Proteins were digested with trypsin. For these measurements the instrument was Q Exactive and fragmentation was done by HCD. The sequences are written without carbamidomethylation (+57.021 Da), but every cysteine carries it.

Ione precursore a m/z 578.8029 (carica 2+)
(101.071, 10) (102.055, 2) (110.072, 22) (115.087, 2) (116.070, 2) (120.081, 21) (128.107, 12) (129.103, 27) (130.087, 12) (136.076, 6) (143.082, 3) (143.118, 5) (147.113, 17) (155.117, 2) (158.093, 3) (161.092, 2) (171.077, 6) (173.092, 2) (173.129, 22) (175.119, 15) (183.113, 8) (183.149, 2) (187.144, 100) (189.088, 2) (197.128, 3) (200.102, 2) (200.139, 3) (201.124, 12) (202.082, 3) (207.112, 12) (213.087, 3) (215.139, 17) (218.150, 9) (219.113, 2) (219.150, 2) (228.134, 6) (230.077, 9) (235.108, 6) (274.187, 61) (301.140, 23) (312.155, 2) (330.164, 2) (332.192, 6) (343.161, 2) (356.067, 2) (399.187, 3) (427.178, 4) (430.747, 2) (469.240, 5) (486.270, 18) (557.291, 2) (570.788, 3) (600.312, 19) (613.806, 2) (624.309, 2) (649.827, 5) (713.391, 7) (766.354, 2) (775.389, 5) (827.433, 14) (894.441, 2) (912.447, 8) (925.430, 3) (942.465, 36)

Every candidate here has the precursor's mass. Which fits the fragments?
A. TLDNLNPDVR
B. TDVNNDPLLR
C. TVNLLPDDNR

(A)
b and y ion matches: 10 for A, 1 for B and 2 for C.

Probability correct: 0.99
Identified fragments: y1-NH3 = 158.093 | y1 = 175.119 | a2 = 187.144 | b2-H2O = 197.128 | NL-CO internal = 200.139 | DN-CO internal = 202.082 | PD internal = 213.087 | b2 = 215.139 | NL internal = 228.134 | DN internal = 230.077 | y2 = 274.187 | b3-H2O = 312.155 | b3 = 330.164 | LDN internal = 343.161 | b4-NH3 = 427.178 | y4-NH3 = 469.240 | y4 = 486.270 | b5 = 557.291 | y5 = 600.312 | y6 = 713.391 | y7 = 827.433 | y8-NH3 = 925.430 | y8 = 942.465